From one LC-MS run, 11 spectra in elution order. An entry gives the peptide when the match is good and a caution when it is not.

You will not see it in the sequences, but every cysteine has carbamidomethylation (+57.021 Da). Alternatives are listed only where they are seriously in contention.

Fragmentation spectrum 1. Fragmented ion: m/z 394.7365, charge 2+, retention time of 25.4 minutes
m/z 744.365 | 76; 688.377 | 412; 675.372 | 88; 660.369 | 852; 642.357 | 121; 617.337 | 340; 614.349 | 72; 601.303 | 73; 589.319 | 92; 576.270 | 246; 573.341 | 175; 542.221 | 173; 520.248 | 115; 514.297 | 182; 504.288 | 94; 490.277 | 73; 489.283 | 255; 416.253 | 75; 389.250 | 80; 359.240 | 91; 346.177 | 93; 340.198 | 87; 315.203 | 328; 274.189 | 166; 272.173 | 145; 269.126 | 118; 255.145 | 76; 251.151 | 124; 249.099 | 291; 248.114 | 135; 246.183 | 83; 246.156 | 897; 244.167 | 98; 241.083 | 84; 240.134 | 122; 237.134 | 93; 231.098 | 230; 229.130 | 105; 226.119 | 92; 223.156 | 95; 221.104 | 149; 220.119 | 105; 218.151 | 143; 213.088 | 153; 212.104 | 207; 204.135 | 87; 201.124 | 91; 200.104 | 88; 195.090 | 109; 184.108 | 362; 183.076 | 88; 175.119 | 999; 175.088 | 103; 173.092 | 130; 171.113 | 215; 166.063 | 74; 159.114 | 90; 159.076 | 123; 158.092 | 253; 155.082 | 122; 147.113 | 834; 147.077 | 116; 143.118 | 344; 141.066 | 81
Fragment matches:
y(1): 147.11
y(2): 218.15
y(3): 315.20
y(4): 416.25
y(6): 660.37
b(6): 642.36
y(2)-NH3: 201.12
b(4)-NH3++: 229.13
PFT internal: 346.18
Assignment: KPFTPAK
P(correct): 0.75
Not ruled out: KSGIEVR 0.10; anything else 0.15

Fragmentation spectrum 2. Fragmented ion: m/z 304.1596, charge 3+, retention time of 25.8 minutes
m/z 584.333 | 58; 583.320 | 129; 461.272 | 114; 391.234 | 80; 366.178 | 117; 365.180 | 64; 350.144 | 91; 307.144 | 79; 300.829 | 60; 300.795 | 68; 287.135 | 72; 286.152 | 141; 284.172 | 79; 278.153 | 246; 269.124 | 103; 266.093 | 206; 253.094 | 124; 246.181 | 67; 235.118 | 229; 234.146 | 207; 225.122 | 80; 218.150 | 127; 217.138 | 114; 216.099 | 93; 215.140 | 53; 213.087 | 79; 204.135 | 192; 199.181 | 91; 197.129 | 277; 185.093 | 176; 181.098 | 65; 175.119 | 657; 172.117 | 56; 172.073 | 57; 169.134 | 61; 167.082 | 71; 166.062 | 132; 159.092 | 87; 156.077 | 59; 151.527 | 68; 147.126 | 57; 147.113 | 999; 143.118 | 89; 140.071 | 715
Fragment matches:
y(1): 147.11
y(2): 246.18
y(4): 461.27
b(2): 216.10
Assignment: QSSFSQVK
P(correct): 0.50
Not ruled out: anything else 0.50

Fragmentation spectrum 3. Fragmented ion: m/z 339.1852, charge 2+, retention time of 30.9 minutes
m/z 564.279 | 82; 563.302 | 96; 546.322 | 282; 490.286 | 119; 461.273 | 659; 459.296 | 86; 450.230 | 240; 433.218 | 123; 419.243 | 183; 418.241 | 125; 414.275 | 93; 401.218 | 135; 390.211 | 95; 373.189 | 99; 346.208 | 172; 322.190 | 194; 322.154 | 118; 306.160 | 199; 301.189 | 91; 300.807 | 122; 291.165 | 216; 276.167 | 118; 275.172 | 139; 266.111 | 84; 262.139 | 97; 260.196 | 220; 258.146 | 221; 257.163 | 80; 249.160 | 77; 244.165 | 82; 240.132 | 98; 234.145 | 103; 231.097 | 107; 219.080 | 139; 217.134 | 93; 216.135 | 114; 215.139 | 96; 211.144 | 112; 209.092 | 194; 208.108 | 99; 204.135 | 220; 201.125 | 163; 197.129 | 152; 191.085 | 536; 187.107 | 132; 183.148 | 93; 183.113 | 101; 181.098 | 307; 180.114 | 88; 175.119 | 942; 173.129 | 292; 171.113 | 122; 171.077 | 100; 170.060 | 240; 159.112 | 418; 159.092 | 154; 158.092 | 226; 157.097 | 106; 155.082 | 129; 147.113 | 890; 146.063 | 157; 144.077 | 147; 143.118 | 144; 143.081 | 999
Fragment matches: no ion series assigned
Assignment: no peptide assigned

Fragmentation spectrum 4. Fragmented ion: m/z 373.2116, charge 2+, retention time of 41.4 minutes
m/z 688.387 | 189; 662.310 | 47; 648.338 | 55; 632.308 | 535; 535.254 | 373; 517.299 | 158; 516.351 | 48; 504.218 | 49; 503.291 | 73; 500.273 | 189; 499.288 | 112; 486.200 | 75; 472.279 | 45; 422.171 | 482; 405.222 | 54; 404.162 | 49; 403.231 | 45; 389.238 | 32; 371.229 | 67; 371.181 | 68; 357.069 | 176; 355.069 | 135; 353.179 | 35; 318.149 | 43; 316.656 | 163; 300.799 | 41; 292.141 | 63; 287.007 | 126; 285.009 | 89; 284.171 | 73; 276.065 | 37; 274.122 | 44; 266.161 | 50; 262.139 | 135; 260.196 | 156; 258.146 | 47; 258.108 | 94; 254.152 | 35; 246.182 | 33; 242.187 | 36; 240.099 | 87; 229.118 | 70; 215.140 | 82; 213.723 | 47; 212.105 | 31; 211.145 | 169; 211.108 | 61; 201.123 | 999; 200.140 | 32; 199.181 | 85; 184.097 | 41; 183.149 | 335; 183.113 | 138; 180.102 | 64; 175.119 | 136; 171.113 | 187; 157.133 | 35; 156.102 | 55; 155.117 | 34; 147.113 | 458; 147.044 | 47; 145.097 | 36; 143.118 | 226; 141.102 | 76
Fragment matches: no ion series assigned
Assignment: not identified

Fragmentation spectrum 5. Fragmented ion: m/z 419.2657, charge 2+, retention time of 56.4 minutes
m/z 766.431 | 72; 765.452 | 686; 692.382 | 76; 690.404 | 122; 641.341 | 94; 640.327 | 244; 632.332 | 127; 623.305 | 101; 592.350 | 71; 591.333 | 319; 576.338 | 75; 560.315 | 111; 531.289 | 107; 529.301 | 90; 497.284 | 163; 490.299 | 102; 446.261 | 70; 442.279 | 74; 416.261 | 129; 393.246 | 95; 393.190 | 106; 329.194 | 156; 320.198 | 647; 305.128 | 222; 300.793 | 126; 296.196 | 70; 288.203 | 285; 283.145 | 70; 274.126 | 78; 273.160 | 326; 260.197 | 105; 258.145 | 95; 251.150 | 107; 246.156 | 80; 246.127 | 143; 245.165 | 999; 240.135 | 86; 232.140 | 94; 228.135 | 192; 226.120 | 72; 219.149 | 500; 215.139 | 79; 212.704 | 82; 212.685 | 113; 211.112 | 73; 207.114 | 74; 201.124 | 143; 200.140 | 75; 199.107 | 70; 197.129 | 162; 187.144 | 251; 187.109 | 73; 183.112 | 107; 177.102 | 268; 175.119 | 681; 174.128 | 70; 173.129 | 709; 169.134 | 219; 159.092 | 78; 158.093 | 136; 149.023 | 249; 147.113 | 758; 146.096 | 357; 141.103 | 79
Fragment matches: no ion series assigned
Assignment: no confident match

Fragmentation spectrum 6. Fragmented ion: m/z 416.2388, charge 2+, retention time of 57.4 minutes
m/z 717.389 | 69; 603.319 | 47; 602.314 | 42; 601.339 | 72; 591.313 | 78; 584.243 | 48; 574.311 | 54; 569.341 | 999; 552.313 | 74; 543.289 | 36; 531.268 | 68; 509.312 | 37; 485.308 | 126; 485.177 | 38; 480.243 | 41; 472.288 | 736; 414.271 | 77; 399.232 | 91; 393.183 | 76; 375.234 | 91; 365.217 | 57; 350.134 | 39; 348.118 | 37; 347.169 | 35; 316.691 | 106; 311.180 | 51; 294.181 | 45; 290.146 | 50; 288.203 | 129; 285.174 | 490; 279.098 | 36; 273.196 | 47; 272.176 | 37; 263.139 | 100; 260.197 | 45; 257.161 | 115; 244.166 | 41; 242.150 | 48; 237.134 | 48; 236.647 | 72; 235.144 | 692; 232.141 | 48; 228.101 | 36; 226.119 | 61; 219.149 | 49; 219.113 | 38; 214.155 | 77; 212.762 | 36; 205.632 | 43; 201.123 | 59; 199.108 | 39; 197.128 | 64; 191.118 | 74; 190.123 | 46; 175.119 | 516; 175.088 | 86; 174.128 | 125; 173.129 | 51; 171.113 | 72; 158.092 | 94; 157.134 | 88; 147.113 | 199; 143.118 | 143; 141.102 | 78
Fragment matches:
y(1): 175.12
y(2): 288.20
y(3): 375.23
y(4): 472.29
y(4)++: 236.65
y(5): 569.34
y(5)++: 285.17
b(2): 263.14
y(1)-NH3: 158.09
y(5)-NH3: 552.31
a(2): 235.14
SL-CO internal: 173.13
VP internal: 197.13
SL internal: 201.12
Assignment: YVPPSLR
P(correct): 0.70
Not ruled out: YVPPSIR 0.10; anything else 0.20
Looks chimeric with: RPGYGAYDAFK, charge 3, m/z 415.54; its peaks: y(1) 147.11, y(2) 294.18, b(3) 311.18, y(3) 365.22, y(4) 480.24, b(5) 531.27

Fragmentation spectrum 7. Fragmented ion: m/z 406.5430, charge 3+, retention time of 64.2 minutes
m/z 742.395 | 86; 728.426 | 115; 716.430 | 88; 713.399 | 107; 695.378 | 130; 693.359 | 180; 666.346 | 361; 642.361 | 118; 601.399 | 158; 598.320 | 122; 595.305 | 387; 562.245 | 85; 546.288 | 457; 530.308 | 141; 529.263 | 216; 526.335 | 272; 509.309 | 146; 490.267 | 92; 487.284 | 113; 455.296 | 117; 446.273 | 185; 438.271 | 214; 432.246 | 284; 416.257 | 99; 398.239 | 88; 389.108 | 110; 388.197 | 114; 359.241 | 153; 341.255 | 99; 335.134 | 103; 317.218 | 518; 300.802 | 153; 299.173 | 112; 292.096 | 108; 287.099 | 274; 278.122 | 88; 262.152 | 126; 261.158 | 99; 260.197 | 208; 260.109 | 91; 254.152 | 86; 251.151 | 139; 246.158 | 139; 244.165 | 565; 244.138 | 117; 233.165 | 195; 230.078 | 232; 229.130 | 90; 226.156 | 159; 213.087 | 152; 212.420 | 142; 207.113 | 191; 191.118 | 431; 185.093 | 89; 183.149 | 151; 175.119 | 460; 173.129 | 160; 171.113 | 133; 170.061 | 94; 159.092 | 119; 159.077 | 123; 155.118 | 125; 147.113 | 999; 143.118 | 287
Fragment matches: no ion series assigned
Assignment: unknown
Several fragments fit a peptide of similar m/z: KVINAFNDGLK, charge 3, m/z 406.90; its peaks: y(1) 147.11, y(2) 260.20, y(3) 317.22, b(3) 341.26, y(4) 432.25, b(4) 455.30, b(5) 526.34, y(5) 546.29, y(6) 693.36

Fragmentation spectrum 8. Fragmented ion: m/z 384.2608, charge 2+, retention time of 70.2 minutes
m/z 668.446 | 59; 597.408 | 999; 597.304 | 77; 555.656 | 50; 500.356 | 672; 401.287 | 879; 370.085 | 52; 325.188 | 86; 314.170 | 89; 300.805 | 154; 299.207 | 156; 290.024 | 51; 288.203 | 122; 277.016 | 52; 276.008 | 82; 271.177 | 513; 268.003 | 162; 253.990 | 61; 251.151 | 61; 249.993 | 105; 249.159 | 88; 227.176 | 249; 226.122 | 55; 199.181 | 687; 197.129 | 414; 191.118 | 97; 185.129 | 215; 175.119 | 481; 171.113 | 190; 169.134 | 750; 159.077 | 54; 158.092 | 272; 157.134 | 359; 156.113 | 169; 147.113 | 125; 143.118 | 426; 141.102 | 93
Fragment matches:
y(1): 175.12
y(2): 288.20
y(3): 401.29
y(4): 500.36
y(5): 597.41
y(5)++: 299.21
y(6): 668.45
b(2): 171.11
y(1)-NH3: 158.09
y(2)-NH3: 271.18
a(2): 143.12
PV-CO internal: 169.13
PV internal: 197.13
LI-CO internal: 199.18
LI internal: 227.18
Assignment: VAPVLIR
P(correct): 0.95
Chemical formula: C36H66N10O8
Precursor mass error: +0.7 ppm
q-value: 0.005

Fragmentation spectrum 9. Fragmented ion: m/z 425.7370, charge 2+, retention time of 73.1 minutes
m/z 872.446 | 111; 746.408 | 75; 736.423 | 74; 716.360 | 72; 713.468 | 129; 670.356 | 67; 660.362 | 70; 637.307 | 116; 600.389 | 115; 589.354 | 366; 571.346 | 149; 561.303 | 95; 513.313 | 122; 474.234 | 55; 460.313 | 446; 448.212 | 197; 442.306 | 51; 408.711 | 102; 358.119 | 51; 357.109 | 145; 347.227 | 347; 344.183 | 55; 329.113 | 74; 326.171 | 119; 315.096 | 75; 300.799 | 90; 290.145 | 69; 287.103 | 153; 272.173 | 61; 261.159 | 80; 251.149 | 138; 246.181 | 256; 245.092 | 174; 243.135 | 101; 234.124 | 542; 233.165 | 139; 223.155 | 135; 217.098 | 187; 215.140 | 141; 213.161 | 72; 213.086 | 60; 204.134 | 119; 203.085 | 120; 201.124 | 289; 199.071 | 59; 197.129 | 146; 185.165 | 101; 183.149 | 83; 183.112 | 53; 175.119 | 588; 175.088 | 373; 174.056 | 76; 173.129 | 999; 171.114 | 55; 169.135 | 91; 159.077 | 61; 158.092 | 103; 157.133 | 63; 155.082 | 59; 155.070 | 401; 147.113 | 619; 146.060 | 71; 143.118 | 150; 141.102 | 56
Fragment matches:
y(1): 147.11
y(2): 246.18
y(3): 347.23
y(4): 460.31
y(5): 589.35
y(6): 736.42
y(4)-H2O: 442.31
y(5)-H2O: 571.35
b(2)-NH3: 245.09
a(2): 234.12
EIT-H2O internal: 326.17
EIT internal: 344.18
Assignment: NFEITVK
P(correct): 0.98
Chemical formula: C39H63N9O12
Precursor mass error: -0.2 ppm
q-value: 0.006

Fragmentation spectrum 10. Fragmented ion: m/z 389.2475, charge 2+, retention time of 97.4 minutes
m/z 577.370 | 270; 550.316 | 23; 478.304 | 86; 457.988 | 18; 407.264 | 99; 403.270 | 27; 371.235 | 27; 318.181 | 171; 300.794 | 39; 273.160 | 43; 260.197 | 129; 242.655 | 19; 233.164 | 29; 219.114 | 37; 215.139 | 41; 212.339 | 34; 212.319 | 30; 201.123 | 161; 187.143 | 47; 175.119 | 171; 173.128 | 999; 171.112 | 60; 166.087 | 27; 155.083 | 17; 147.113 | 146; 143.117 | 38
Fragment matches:
y(1): 147.11
y(2): 260.20
y(3): 407.26
y(4): 478.30
y(5): 577.37
b(2): 201.12
a(2): 173.13
VA-CO internal: 143.12
VA internal: 171.11
AF internal: 219.11
VAF internal: 318.18
Assignment: SIVAFLK
P(correct): 0.85
Not ruled out: anything else 0.15
Chemical formula: C38H64N8O9
Precursor mass error: +1.1 ppm
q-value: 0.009

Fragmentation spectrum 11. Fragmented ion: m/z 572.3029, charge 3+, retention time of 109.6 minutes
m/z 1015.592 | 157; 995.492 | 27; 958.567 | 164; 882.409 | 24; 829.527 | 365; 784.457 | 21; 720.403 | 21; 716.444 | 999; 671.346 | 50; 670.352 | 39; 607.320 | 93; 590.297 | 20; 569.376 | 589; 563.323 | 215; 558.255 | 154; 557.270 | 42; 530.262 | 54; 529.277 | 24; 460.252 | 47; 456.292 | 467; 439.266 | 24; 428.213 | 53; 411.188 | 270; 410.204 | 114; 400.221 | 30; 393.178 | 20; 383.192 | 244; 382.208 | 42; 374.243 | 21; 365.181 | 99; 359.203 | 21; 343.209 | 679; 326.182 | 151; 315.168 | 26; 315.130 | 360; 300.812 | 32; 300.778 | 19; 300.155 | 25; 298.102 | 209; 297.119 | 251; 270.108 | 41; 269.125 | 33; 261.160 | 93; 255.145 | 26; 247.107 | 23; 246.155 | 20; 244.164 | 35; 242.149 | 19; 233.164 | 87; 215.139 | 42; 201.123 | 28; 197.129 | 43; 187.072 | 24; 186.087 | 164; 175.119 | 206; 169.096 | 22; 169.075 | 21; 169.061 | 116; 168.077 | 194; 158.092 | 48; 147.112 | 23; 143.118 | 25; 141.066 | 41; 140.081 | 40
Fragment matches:
y(1): 175.12
y(3): 359.20
y(4): 460.25
y(5): 607.32
y(6): 720.40
b(2): 201.12
b(9): 882.41
b(10): 995.49
y(1)-NH3: 158.09
y(2)-NH3: 255.15
y(5)-NH3: 590.30
Assignment: LSHPEGFGGLIFTSPR
P(correct): 0.90
Chemical formula: C79H119N21O22
Precursor mass error: +1.8 ppm
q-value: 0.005
Looks chimeric with: QGEIFLLPAR, charge 2, m/z 572.33; its peaks: b(2) 186.09, y(2) 246.16, b(3) 315.13, y(3) 343.21, b(4) 428.21, y(4) 456.29, y(5) 569.38, y(6) 716.44, y(7) 829.53, y(8) 958.57, y(9) 1015.59

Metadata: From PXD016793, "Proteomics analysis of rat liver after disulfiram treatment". Sample from Rattus norvegicus. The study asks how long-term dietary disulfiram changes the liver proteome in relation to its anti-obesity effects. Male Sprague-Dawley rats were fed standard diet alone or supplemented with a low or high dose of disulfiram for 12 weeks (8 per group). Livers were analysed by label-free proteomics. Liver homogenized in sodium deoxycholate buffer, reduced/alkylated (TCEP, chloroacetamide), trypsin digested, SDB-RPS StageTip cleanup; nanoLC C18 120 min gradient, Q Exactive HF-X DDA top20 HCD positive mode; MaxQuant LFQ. The peptides result from digestion with trypsin. Fragmentation type: HCD.